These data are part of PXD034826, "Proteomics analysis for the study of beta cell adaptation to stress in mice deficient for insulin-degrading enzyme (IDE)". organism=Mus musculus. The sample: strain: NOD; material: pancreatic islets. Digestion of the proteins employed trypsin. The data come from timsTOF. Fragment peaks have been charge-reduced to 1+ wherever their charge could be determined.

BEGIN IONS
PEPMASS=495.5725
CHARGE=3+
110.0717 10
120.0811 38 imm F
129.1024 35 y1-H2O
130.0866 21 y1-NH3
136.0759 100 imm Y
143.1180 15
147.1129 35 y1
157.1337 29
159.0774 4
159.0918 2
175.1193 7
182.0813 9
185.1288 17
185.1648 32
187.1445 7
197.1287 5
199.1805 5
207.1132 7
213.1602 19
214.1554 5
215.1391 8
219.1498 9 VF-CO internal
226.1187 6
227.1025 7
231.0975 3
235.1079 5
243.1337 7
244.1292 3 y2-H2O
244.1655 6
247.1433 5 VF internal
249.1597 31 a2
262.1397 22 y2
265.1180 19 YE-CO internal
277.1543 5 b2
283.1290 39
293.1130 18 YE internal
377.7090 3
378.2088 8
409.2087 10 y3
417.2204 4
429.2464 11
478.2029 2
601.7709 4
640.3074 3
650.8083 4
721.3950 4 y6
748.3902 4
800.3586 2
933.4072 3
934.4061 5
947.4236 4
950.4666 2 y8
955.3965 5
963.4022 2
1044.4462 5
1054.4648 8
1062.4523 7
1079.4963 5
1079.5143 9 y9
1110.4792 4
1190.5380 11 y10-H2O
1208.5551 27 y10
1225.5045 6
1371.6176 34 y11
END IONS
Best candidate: IYEENDRGVFDK 99%
Chemical formula: C65H97N17O23
Error: +0.9 ppm
Bond coverage: 8 of 11
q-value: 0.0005
Protein's organism: Mus musculus
Precursor neutral mass: 1483.696 Da
Order taken from the database: N5-D6, R7-V9